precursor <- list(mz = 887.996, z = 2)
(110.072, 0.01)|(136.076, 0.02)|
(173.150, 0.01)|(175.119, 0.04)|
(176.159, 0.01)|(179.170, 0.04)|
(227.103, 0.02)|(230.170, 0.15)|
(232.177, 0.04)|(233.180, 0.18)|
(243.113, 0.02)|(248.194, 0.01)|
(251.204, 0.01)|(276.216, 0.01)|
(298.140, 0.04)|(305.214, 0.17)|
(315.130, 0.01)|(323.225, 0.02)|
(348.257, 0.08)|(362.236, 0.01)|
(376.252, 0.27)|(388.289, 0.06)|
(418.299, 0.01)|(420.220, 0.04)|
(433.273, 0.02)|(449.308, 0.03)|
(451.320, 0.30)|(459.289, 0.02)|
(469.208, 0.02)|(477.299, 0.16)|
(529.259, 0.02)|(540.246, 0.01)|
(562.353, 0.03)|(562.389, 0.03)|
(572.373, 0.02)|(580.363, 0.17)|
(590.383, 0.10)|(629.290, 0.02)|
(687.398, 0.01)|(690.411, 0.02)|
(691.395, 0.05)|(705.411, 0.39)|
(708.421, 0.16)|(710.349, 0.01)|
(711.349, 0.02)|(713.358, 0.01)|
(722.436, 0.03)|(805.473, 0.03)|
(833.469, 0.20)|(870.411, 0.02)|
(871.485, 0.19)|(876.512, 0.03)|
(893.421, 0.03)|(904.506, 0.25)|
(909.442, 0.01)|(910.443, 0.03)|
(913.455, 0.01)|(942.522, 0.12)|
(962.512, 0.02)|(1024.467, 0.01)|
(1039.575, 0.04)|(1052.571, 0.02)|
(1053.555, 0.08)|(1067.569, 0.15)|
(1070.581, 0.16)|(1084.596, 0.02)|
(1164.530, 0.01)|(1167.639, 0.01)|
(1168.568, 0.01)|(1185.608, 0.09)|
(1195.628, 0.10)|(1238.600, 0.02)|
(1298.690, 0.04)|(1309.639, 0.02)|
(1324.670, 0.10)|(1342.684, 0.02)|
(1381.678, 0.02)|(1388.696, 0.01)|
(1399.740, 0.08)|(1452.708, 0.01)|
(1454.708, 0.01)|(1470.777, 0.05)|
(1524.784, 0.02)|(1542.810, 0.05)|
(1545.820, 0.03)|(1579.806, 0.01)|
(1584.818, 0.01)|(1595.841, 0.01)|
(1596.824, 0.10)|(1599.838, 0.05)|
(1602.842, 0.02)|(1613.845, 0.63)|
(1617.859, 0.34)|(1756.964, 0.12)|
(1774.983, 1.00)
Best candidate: [+304.2071]-ATLDQAYQEK[+304.2071] - high, 99%
PTMs: a TMTpro tag on the N-terminus and a TMTpro tag on K10
Formula: C66[13C]14H129N15[15N]4O25
Monoisotopic mass: 1773.9758 Da
Intensity explained: 64%
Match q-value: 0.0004
Protein: Nestin (NES, A0A9F2R6X5)
Position in protein: 70-79
Measured neutral mass: 1773.977 Da
Peak identities: 1774.983 precursor+, 705.411 b4+, 451.320 y1+, 376.252 b1+, 904.506 b6+, 833.469 b5+, 871.485 y4+, 580.363 y2+, 305.214 intact tag, 708.421 y3+, 477.299 b2+, 1070.581 y6+, 1067.569 b7+, 942.522 y5+, 1195.628 b8+, 1324.670 b9+, 590.383 b3+, 1185.608 y7+, 1053.555 y6-NH3+, 1399.740 y9+, 348.257 a1+, 691.395 y3-NH3+, 1298.690 y8+, 1039.575 a7+, 562.389 a3+, 805.473 a5+, 876.512 a6+, 449.308 a2+, 562.353 y2-H2O+, 572.373 b3-H2O+, 136.076 immonium Y, 690.411 y3-H2O+, 459.289 b2-H2O+, 1052.571 y6-H2O+, 315.130 DQA internal, 687.398 b4-H2O+, 1167.639 a8+

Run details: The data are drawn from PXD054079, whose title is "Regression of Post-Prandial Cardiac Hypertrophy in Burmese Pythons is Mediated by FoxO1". The origin of the sample is Python bivittatus. Digestion was done with trypsin. Spectra from Q Exactive HF-X. Multiply charged fragments may be listed at their singly charged m/z, since the data were charge-deconvoluted.